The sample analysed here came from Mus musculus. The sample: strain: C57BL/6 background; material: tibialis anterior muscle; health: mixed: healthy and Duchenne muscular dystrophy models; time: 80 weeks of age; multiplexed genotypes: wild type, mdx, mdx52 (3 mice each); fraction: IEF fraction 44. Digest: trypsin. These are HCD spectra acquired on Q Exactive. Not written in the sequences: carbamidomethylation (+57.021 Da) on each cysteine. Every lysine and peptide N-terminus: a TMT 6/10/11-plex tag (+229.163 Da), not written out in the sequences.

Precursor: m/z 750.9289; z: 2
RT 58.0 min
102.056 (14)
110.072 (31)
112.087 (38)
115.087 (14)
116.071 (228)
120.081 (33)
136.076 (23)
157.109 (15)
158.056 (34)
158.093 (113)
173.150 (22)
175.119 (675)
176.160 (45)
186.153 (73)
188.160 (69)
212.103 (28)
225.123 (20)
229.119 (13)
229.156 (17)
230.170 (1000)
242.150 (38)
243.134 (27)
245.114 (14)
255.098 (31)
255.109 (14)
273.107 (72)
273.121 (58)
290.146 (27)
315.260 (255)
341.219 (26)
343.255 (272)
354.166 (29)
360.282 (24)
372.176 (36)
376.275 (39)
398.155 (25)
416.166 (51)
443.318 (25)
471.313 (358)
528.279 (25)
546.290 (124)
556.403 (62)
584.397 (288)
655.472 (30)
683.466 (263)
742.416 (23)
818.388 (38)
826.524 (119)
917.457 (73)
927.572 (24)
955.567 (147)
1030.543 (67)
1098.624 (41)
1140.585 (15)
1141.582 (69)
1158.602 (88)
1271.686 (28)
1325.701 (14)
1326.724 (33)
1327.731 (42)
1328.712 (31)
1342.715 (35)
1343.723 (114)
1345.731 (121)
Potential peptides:
1. IQLVE(me)EE(me)LDR - 90%
Formula: C63[13C]4H114N15[15N]O22
Precursor neutral mass: 1499.843 Da
What each peak is: [(102.06, "imm E"), (112.09, "imm R-NH3"), (157.11, "y1-H2O"), (158.09, "y1-NH3"), (175.12, "y1"), (225.12, "int VE(me)-H2O"), (229.12, "int LD"), (230.17, "whole tag"), (242.15, "int QL"), (243.13, "int VE(me)"), (245.11, "int E(me)E-CO"), (255.10, "int E(me)E-H2O"), (273.11, "int E(me)E"), (273.12, "y2-NH3"), (290.15, "y2"), (315.26, "a1"), (341.22, "int QLV"), (343.26, "b1"), (354.17, "int VE(me)E-H2O"), (372.18, "int VE(me)E"), (398.16, "int E(me)EE(me)-H2O"), (416.17, "int E(me)EE(me)"), (443.32, "a2"), (471.31, "b2"), (528.28, "y4-H2O"), (546.29, "y4"), (556.40, "a3"), (584.40, "b3"), (655.47, "a4"), (683.47, "b4"), (742.42, "prec-NH3 2+"), (818.39, "y6"), (826.52, "b5"), (917.46, "y7"), (927.57, "a6"), (955.57, "b6"), (1030.54, "y8"), (1098.62, "b7"), (1140.59, "y9-H2O"), (1141.58, "y9-NH3"), (1158.60, "y9")]